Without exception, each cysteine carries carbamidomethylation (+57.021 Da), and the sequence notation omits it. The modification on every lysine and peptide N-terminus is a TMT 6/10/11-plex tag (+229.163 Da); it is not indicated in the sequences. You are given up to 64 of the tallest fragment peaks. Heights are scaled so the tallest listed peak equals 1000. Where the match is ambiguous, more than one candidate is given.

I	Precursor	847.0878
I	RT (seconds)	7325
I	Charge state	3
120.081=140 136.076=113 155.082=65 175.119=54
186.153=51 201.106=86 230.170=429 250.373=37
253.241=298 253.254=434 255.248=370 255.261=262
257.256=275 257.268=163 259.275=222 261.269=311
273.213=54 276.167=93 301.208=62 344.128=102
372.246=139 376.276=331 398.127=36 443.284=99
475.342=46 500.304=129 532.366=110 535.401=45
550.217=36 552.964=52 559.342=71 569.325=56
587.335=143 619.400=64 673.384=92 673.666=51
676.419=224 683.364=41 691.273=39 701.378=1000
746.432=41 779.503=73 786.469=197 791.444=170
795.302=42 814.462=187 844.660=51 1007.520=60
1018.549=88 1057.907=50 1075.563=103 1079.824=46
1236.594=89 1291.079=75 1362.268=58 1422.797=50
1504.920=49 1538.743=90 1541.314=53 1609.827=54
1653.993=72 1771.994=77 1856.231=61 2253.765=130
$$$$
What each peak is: [(701.378, "b6"), (230.170, "intact tag"), (376.276, "y1"), (676.419, "y5"), (786.469, "a7"), (814.462, "b7"), (791.444, "y6"), (587.335, "b5"), (120.081, "imm F"), (372.246, "b2"), (500.304, "b4"), (532.366, "y3"), (1075.563, "b10"), (344.128, "int(PMD)"), (443.284, "b3"), (673.384, "a6"), (1236.594, "y10"), (1018.549, "b9"), (559.342, "a5"), (619.400, "y4"), (301.208, "b1"), (1007.520, "y8"), (569.325, "b5-H2O"), (273.213, "a1"), (475.342, "y2"), (683.364, "b6-H2O")]
Peptide matches:
1. AAAGSNIFGGPMDNSEDGSGVK (confidence 99%)
Modifications: only the fixed ones; Theoretical neutral mass: 2538.2426 Da; Error: -0.4 ppm; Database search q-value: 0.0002; Protein's organism: Mytilus galloprovincialis; Precursor neutral mass: 2538.242 Da

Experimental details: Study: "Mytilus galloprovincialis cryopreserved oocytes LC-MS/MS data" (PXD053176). The specimen is from Mytilus galloprovincialis. Enzyme used for proteolysis: trypsin. Mass spectrometer used: LTQ Orbitrap Elite.